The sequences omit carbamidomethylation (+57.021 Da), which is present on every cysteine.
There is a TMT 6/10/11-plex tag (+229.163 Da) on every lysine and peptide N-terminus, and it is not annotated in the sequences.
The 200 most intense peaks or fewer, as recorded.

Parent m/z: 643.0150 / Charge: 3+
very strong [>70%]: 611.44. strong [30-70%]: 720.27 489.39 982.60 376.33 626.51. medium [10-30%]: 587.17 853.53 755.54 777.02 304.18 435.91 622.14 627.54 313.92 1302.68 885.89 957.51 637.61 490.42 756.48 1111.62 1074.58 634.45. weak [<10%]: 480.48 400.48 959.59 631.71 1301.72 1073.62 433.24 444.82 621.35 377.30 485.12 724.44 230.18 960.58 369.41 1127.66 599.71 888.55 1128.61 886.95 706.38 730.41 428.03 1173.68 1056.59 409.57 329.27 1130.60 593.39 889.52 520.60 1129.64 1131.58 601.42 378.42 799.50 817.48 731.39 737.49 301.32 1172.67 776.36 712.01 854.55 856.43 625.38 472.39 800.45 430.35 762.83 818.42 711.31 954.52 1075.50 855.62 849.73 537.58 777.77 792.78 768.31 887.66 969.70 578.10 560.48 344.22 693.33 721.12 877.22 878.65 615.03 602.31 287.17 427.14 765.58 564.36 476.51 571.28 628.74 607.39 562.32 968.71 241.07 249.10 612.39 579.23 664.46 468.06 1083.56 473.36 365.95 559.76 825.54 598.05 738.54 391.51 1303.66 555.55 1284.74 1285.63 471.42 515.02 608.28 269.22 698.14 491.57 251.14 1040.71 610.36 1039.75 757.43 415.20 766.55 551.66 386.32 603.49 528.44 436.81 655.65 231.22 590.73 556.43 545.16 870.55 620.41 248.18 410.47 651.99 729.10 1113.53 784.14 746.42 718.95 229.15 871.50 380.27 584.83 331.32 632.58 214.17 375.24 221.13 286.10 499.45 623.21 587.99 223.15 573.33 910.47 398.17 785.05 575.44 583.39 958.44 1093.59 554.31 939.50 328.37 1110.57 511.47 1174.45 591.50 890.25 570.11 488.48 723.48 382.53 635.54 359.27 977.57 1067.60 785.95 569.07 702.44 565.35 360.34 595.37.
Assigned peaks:
376.33 y1
489.39 y2
626.51 y3
313.92 y3^2
755.54 y4
344.22 b1
601.42 b3
730.41 b4
817.48 b5
888.55 b6
959.59 b7
480.48 b7^2
1073.62 b8
1172.67 b9
587.17 b9^2
1301.72 b10
720.27 b11^2
737.49 y4-18
435.91 b6-18^2
377.30 y1+i
490.42 y2+i
602.31 b3+i
627.54 y3+i
738.54 y4-18+i
First choice: NQEESAANVEHLK (confidence 99%)
Modifications: only the fixed ones
Elemental formula: C76[13C]8H137N21[15N]2O28
Calculated monoisotopic mass: 1926.0212 Da
Share of listed intensity explained: 32%
Cleavages seen: 11 of 12
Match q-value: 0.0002
Neutral mass: 1926.023 Da
Order not shown by the fragments: Q2-E3

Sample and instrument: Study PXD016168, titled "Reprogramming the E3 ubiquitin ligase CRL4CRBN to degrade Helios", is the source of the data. The material is from Homo sapiens. Conditions of this sample: run type: fraction series; strain: Jurkat; material: cells; health: T-cell acute lymphoblastic leukemia cell line; time: 4 hours; tmt channels: vehicle (DMSO) x3, ALV1 1 µM, ALV2 1 µM; fraction: 18. Proteolysis: trypsin. The spectra come from Orbitrap Fusion Lumos, and fragmentation was by CID. Fragment tolerance: 0.5 m/z.